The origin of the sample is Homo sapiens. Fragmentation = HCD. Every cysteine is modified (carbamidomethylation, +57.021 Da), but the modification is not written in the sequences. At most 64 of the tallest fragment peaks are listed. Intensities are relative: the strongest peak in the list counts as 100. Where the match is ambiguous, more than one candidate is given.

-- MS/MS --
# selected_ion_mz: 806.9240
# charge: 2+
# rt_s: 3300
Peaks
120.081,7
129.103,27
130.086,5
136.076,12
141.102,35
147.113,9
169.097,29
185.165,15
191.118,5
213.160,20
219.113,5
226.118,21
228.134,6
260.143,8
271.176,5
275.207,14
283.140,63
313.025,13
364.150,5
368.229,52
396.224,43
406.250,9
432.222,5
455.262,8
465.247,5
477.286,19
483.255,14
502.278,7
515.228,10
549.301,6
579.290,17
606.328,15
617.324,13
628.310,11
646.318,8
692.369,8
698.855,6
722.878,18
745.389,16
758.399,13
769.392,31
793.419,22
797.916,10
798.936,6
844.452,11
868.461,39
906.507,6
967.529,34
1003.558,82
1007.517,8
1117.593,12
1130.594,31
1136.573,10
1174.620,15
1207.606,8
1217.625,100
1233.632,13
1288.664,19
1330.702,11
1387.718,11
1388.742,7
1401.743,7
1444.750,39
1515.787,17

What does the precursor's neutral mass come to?
With 1.00728 as the proton mass, (m/z − 1.00728) × 2 = 1611.833 Da.

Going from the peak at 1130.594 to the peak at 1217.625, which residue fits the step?
The interval measures 87.031 and matches serine (S), residue mass 87.032.

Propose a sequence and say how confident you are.
  PAGGISYVVYEAMKK (0.99)

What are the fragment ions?
129.103  y1-H2O
130.086  y1-NH3
136.076  imm Y
141.102  a2
147.113  y1
169.097  b2
226.118  b3
228.134  int. GGI
260.143  int. MK
275.207  y2
283.140  b4
364.150  int. YEA
368.229  a5
396.224  b5
406.250  y3
455.262  a6
465.247  b6-H2O
477.286  y4
483.255  b6
606.328  y5
628.310  b7-H2O
646.318  b7
722.878  y13++
745.389  b8
758.399  y14++
769.392  y6
797.916  precursor-H2O++
844.452  b9
868.461  y7
967.529  y8
1007.517  b10
1130.594  y9
1136.573  b11
1207.606  b12
1217.625  y10
1330.702  y11
1387.718  y12
1444.750  y13
1515.787  y14

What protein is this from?
Mitochondrial carrier protein SCaMC-3L (SLC25A41, Q8N5S1), residues 352 to 366.

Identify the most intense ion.
Identity of m/z 1217.625: y10 - the last 10 residues (SYVVYEAMKK), charge 1+.

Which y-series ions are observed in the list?
y1, y2, y3, y4, y5, y6, y7, y8, y9, y10, y11, y12, y13 and y14.

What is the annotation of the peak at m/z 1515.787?
m/z 1515.787 is identified as y14, representing the last 14 residues (AGGISYVVYEAMKK), charge 1+.